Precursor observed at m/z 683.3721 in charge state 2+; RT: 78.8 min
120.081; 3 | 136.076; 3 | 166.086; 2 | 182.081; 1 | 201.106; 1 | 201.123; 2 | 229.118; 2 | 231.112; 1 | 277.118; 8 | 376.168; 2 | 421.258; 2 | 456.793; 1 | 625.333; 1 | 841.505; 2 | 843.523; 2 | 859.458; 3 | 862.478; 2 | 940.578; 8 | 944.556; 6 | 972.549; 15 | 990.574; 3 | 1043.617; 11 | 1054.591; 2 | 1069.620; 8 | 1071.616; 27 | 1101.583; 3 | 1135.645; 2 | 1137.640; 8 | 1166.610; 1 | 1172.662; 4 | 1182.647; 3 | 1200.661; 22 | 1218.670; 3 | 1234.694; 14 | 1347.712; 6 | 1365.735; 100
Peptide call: MPFKRQALVEF
ID confidence: 99%
Molecular formula: C64H100N16O15S
Calculated mass: 1364.7275 Da
Precursor mass error: +1.6 ppm
Intensity explained: 84%
Cleavages seen: 8 of 10
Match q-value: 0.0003
Species: Homo sapiens
Measured neutral mass: 1364.730 Da
Stretches of unproven order: R5-A7
Assigned peaks: [(120.081, "imm. F"), (166.086, "y1"), (201.106, "a2"), (201.123, "VE-CO internal"), (229.118, "VE internal"), (277.118, "y2-H2O"), (376.168, "b3"), (859.458, "b7"), (862.478, "y7"), (944.556, "a8"), (972.549, "b8"), (990.574, "y8"), (1043.617, "a9"), (1054.591, "b9-NH3"), (1071.616, "b9"), (1137.640, "y9"), (1172.662, "a10"), (1182.647, "b10-H2O"), (1200.661, "b10"), (1234.694, "y10"), (1365.735, "prec")]

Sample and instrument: Source organism: Homo sapiens. Sample conditions: material: primary tumor tissue (colon); clinical group: colorectal adenocarcinoma; extract: HLA class I peptides (W6/32 immunoprecipitation). The peptides went into the measurement without being digested by a protease. Instrument | Orbitrap Ascend.